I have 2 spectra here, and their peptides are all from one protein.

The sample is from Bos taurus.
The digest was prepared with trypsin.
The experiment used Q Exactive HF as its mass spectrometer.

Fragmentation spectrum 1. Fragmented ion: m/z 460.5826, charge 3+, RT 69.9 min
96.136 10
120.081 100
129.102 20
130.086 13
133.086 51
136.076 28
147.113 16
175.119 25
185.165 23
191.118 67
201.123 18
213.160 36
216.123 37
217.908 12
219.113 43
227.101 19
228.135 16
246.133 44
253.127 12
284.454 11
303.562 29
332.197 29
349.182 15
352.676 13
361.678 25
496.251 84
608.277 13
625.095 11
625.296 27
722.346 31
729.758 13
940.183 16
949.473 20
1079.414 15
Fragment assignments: 175.119: y1 +R, 349.182: y3 +SS, 496.251: y4 +F, 625.296: y5 +E, 722.346: y6 +P, 361.678: y6^2+, 949.473: y8 +LN, 219.113: b2 +AF, 332.197: b3 +I, 352.676: y6-18^2+, 191.118: a2, 185.165: int IV-28, 213.160: int IV, 227.101: int PE, 228.135: int LN, 120.081: immonium F
Sequence: AFIVLNPEFSSR, probability 99%

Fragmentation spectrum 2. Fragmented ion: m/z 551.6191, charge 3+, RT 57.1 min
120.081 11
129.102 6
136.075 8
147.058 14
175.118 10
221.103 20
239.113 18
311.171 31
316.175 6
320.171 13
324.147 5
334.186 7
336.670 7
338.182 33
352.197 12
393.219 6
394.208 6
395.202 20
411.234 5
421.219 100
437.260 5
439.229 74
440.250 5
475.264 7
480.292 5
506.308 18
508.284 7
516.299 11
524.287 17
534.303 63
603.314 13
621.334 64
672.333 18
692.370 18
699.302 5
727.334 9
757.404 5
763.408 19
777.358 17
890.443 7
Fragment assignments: 175.118: y1 +R, 338.182: y2 +Y, 524.287: y4 +SV, 621.334: y5 +P, 311.171: y5^2+, 692.370: y6 +A, 763.408: y7 +A, 603.314: b5, 777.358: b6 +C[+71.0371], 890.443: b7 +L, 320.171: y2-18, 440.250: int PITQ, 136.075: immonium Y
Sequence: YPITQC[+71.0371]LAAPSVYR, probability 99%

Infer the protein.
Acyl-coenzyme A synthetase ACSM1, mitochondrial (ACSM1, Q9BEA2).

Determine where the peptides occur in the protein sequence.
YPITQCLAAPSVYR (309-322), AFIVLNPEFSSR (513-524).

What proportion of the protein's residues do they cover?
Coverage by residue: 26 of 577 (5%).